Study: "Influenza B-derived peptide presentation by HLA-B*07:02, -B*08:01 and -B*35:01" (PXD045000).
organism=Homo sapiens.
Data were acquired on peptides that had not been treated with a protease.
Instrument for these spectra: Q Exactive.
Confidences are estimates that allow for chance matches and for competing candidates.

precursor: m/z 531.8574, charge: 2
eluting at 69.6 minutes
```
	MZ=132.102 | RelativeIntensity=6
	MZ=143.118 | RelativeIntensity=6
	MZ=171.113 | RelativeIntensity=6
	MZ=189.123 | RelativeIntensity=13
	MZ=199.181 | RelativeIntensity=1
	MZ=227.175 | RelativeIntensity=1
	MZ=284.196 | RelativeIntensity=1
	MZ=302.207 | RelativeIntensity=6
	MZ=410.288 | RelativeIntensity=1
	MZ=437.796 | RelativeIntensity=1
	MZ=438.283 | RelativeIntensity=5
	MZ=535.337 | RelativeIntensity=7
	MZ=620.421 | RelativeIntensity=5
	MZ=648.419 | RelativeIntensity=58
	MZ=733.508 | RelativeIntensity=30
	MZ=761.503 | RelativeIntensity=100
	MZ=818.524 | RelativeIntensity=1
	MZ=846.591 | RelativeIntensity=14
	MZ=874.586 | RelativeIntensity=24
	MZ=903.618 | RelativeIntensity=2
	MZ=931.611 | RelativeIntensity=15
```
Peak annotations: 132.102 [y1] | 189.123 [y2] | 302.207 [y3] | 438.283 [b4] | 535.337 [b5] | 648.419 [b6] | 761.503 [b7] | 874.586 [b8] | 437.796 [b8^2] | 931.611 [b9] | 171.113 [y2-H2O] | 284.196 [y3-H2O] | 410.288 [a4] | 620.421 [a6] | 733.508 [a7] | 846.591 [a8] | 903.618 [a9] | 199.181 [LI-CO internal] | 227.175 [LI internal]
Peptide: RPALPLILGL 99%
Monoisotopic mass: 1061.6961 Da | Precursor error: +3.9 ppm | Matched intensity: 98% | Bond coverage: 6 of 9 | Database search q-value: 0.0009 | Stretches of unproven order: R1-L4